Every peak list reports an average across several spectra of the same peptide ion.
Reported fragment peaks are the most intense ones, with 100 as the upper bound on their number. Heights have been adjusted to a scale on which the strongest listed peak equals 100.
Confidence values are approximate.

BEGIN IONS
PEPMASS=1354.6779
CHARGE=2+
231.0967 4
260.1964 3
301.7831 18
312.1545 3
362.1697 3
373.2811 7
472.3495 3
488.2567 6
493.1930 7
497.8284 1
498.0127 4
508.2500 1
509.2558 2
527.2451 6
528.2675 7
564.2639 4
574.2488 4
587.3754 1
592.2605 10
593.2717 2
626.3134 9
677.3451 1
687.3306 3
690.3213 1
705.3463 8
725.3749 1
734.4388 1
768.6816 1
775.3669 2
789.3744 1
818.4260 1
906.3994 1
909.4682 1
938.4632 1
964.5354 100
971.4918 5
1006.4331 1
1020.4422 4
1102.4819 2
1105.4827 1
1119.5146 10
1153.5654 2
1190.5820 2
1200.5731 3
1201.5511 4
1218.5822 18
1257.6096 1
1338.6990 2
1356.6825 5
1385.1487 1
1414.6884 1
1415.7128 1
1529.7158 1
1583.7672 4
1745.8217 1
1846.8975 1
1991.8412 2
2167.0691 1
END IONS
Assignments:
y4	488.2567
y7	775.3669
y9	971.4918
y11	1200.5731
y12	1257.6096
y15	1583.7672
Proposed sequence: QDVSLPPISSTPTQGQTPVATDGQQR
Probability: 60%
Alternatives: anything else [40%]

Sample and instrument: In terms of species, the sample is from Escherichia coli. Method used for fragmentation: HCD.